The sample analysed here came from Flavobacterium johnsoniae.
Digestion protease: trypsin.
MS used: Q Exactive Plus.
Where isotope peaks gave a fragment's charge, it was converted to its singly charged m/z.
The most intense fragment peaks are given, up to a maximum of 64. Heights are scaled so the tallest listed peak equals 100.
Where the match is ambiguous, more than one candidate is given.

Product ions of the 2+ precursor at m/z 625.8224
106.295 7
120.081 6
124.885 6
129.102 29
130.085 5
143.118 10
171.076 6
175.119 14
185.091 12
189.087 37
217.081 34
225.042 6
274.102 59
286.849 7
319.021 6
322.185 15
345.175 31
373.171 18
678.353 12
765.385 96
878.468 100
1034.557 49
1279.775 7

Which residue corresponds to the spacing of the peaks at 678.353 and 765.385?
Taking the difference yields 87.032, in agreement with serine (S), residue mass 87.032.

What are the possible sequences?
SEGVISLNEFR
Estimated confidence: firm

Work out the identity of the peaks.
175.119: y1
322.185: y2
678.353: y5
765.385: y6
878.468: y7
1034.557: y9
217.081: b2
274.102: b3
373.171: b4
189.087: a2
345.175: a4
120.081: immonium F

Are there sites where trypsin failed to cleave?
None were missed.

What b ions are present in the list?
b2, b3 and b4.

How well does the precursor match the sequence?
The calculated m/z equals 625.8224; accordingly, the error equals 0.0 ppm.